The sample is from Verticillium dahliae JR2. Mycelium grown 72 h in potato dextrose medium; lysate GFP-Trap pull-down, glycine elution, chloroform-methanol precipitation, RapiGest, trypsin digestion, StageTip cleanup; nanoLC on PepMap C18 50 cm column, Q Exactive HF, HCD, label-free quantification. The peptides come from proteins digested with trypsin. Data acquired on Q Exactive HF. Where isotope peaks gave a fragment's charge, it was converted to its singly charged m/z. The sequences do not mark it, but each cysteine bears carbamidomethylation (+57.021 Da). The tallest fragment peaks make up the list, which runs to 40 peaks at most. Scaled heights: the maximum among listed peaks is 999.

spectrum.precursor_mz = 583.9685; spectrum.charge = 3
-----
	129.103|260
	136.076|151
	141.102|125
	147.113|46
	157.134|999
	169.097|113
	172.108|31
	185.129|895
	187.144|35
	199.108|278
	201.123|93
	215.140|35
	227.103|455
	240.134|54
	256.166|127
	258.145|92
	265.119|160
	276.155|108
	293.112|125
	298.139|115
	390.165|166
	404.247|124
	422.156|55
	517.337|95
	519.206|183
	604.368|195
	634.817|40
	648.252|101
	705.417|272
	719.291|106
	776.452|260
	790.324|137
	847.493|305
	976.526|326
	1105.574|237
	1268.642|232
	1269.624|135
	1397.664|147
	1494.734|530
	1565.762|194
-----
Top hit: ALAPEYEEAATSLKEK (99%)
Modified residues: none; Mass error: +0.2 ppm; Matched intensity: 95%; Bond coverage: 14 of 15; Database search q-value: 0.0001; Precursor neutral mass: 1748.884 Da
Peaks accounted for: 147.113 (y_1), 276.155 (y_2), 404.247 (y_3), 517.337 (y_4), 604.368 (y_5), 705.417 (y_6), 776.452 (y_7), 847.493 (y_8), 976.526 (y_9), 1105.574 (y_10), 1268.642 (y_11), 634.817 (y_11 2+), 1397.664 (y_12), 1494.734 (y_13), 1565.762 (y_14), 185.129 (b_2), 256.166 (b_3), 129.103 (y_1-H2O), 258.145 (y_2-H2O), 157.134 (a_2), 141.102 (internal AP-CO), 169.097 (internal AP), 199.108 (internal PE-CO), 201.123 (internal SL), 227.103 (internal PE), 265.119 (internal EY-CO), 293.112 (internal EY), 298.139 (internal APE), 390.165 (internal PEY), 422.156 (internal EYE), 519.206 (internal PEYE), 648.252 (internal PEYEE), 719.291 (internal PEYEEA), 136.076 (immonium Y)